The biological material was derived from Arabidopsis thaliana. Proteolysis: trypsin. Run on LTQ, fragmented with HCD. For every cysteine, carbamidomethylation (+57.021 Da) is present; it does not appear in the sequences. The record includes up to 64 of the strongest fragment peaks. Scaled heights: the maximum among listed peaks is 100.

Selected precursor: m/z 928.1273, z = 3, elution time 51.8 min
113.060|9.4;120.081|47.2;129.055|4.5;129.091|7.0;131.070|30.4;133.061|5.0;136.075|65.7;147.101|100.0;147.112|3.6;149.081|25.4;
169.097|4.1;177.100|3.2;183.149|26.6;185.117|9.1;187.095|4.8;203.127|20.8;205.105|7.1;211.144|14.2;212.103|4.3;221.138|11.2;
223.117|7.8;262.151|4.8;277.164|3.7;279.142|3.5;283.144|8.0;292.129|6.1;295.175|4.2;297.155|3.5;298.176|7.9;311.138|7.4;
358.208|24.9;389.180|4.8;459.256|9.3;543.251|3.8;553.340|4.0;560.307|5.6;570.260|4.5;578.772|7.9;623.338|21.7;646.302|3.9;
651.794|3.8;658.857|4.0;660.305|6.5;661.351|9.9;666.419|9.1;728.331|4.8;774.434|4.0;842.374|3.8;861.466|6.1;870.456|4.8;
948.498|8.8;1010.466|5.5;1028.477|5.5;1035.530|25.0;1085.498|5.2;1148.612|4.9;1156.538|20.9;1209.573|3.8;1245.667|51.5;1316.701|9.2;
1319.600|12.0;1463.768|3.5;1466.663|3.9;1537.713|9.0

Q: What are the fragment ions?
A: 147.11 is y1 +K; 358.21 is y3 +PN; 459.26 is y4 +T; 560.31 is y5 +T; 661.35 is y6 +T; 774.43 is y7 +L; 861.47 is y8 +S; 948.50 is y9 +S; 1035.53 is y10 +S; 1148.61 is y11 +I; 1245.67 is y12 +P; 623.34 is y12++; 1316.70 is y13 +A; 658.86 is y13++; 1463.77 is y14 +F; 728.33 is b7; 842.37 is b8 +N; 1028.48 is b10 +SV; 1085.50 is b11 +G; 543.25 is b11++; 1156.54 is b12 +A; 578.77 is b12++; 1319.60 is b13 +Y; 660.31 is b13++; 1466.66 is b14 +F; 1537.71 is b15 +A; 1010.47 is b10-H2O; 570.26 is b12-NH3++; 651.79 is b13-NH3++; 177.10 is a2; 169.10 is int(AP); 183.15 is int(PI-CO); 211.14 is int(PI); 212.10 is int(PN); 283.14 is int(YF-CO); 292.13 is int(GAY); 298.18 is int(PIS); 311.14 is int(YF); 120.08 is immonium F; 136.08 is immonium Y

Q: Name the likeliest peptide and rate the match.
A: {"GFADSHLNSVGAYFAPISSSLTTTPNK": "very high"}

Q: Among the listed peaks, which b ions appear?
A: b7, b8, b10, b11, b12, b13, b14 and b15.